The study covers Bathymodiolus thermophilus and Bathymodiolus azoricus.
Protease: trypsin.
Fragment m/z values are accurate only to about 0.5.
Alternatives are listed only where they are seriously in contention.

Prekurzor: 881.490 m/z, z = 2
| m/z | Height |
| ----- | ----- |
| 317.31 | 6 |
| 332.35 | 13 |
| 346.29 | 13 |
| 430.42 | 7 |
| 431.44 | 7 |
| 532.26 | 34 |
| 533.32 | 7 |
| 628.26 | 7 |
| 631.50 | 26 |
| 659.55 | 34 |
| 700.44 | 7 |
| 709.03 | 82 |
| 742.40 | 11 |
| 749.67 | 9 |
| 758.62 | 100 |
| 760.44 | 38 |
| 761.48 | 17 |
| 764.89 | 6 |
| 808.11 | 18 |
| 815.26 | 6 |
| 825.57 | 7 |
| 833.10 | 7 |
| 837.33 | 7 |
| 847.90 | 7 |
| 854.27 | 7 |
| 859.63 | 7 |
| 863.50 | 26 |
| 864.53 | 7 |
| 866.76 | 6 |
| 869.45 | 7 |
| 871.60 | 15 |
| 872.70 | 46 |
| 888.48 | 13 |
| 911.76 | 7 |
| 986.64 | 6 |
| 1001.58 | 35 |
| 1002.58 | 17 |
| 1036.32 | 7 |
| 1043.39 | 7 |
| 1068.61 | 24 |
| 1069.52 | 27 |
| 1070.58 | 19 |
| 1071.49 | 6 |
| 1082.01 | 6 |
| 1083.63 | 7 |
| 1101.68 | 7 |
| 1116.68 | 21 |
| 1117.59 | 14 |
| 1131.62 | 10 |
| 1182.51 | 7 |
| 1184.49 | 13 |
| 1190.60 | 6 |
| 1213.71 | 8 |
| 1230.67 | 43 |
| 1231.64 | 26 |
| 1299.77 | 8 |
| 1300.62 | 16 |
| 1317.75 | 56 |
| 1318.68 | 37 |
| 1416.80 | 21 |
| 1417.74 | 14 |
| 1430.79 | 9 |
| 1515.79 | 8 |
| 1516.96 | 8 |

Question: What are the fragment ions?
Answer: y4 = 332.35, y5 +V = 431.44, y7 +VT = 631.50, y8 +E = 760.44, y9 +K = 888.48, y10 +L = 1001.58, y11 +D = 1116.68, y12 +N = 1230.67, y13 +S = 1317.75, y13²⁺ = 659.55, y14 +V = 1416.80, y14²⁺ = 709.03, y15 +V = 1515.79, y15²⁺ = 758.62, y16²⁺ +V = 808.11, b3 +FVV = 346.29, b9 = 1002.58, b10 +E = 1131.62, b13 +VTV = 1430.79, y8-H2O = 742.40, y9-NH3 = 871.60, y13-H2O = 1299.77, y13-NH3 = 1300.62, y15-H2O²⁺ = 749.67, b6-H2O = 628.26, y6 or b5 = 532.26, precursor-H2O²⁺ = 872.70, y11 13C = 1117.59, y12 13C = 1231.64, y13 13C = 1318.68, y14 13C = 1417.74

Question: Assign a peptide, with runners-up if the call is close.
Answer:
#1 FVVVSNDLKEVTVGGAK (0.99)

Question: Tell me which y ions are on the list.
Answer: y4, y5, y7, y8, y9, y10, y11, y12, y13, y14, y15 and y16.